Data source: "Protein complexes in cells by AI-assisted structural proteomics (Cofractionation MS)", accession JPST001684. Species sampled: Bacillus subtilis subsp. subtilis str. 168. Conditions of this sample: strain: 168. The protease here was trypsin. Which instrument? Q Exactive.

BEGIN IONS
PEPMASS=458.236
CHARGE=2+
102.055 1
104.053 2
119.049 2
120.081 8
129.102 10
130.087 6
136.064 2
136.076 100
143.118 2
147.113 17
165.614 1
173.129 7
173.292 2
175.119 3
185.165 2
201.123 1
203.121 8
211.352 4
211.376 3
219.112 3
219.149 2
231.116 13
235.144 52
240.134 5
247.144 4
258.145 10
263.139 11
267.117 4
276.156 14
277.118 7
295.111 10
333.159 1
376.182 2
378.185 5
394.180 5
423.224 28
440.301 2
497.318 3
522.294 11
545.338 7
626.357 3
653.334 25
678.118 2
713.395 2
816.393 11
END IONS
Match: VYMVFEK
Chance of being right: 0.99
PTMs: none; Calculated monoisotopic mass: 914.4572 Da; Share of listed intensity explained: 87%; Organism: Bacillus subtilis; Observed mass: 914.457 Da
Ions assigned: 147.113 is y1, 276.156 is y2, 423.224 is y3, 522.294 is y4, 653.334 is y5, 816.393 is y6, 263.139 is b2, 394.180 is b3, 129.102 is y1-H2O, 130.087 is y1-NH3, 258.145 is y2-H2O, 235.144 is a2, 203.121 is internal-MV-CO, 219.149 is internal-VF-CO, 231.116 is internal-MV, 247.144 is internal-VF, 267.117 is internal-YM-CO, 277.118 is internal-FE, 295.111 is internal-YM, 378.185 is internal-MVF, 102.055 is imm E, 104.053 is imm M, 120.081 is imm F, 136.076 is imm Y